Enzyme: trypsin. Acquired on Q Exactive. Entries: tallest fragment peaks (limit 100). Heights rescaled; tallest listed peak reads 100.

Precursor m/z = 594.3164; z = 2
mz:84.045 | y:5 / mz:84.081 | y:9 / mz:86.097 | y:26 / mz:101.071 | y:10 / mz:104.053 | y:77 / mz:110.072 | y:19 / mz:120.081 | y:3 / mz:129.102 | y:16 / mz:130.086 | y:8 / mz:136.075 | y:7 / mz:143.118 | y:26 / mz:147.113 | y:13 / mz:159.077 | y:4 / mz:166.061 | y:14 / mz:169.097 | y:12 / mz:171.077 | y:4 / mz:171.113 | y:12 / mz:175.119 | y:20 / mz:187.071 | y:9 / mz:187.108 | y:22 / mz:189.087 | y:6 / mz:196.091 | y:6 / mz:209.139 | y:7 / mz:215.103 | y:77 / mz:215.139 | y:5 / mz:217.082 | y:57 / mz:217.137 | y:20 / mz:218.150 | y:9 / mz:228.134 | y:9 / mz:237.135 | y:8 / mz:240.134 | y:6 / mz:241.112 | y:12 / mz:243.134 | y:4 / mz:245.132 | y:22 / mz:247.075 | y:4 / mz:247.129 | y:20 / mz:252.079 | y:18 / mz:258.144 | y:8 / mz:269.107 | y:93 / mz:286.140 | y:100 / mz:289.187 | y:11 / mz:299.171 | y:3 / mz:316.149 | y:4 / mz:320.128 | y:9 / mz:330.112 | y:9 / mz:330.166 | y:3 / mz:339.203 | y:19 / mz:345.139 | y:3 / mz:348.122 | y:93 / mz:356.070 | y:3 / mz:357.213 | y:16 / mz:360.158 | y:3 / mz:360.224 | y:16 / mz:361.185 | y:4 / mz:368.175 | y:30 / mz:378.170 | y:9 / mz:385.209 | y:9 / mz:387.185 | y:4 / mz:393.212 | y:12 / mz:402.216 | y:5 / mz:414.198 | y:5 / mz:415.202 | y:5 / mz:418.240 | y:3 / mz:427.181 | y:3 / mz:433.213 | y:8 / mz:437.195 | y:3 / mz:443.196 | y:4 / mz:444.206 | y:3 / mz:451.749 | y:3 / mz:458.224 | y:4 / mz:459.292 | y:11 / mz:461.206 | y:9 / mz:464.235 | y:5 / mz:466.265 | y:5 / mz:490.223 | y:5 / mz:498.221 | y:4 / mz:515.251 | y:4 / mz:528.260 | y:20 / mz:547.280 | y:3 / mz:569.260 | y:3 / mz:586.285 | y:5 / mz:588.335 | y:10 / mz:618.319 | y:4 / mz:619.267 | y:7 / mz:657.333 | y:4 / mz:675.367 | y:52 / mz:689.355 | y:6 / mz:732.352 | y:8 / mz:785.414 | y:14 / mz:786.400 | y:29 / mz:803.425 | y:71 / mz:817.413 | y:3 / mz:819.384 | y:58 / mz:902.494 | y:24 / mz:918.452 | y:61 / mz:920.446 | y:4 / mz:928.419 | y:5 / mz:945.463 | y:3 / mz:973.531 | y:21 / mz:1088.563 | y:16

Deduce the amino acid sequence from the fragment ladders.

The neutral mass is 1186.618 Da for the 2+ precursor at m/z 594.3164.

Starting from water plus a proton (19.018), the y series reads from the C-terminus:
y1 147.113: +128.095 = K
y2 218.150: +71.037 = A
y3 289.187: +71.037 = A
y4 360.224: +71.037 = A
y5 459.292: +99.068 = V
y6 588.335: +129.043 = E
y7 675.367: +87.032 = S
y8 803.425: +128.058 = Q
y9 902.494: +99.069 = V
y10 973.531: +71.037 = A
y11 1088.563: +115.032 = D
Going from the last y ion to the whole peptide (MH+): 99.06 = V

b series (read from the N-terminus; start 1.007, a proton):
b2 215.103: +214.096 = a gap consistent with D + V
b3 286.140: +71.037 = A
b4 385.209: +99.069 = V

matched_peptide = VDAVQSEVAAAK; calculated_mass = 1186.619 Da.

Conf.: near certain, 99%
Annotated peaks:
m/z 286.140: b3
m/z 215.103: b2
m/z 803.425: y8
m/z 675.367: y7
m/z 786.400: y8-NH3
m/z 902.494: y9
m/z 187.108: a2
m/z 973.531: y10
m/z 357.213: a4
m/z 129.102: y1-H2O
m/z 1088.563: y11
m/z 360.224: y4
m/z 785.414: y8-H2O
m/z 147.113: y1
m/z 393.212: y8-H2O(2+)
m/z 459.292: y5
m/z 289.187: y3
m/z 588.335: y6
m/z 101.071: immonium Q
m/z 385.209: b4
m/z 218.150: y2
m/z 84.081: immonium K-NH3
m/z 258.144: a3
m/z 130.086: y1-NH3
m/z 84.045: immonium E-H2O
m/z 414.198: internal-DAVQ
m/z 402.216: y8(2+)
m/z 387.185: internal-SEVA
m/z 316.149: internal-SEV
m/z 451.749: y9(2+)
m/z 299.171: internal-AVQ
m/z 444.206: internal-VQSE
m/z 345.139: internal-QSE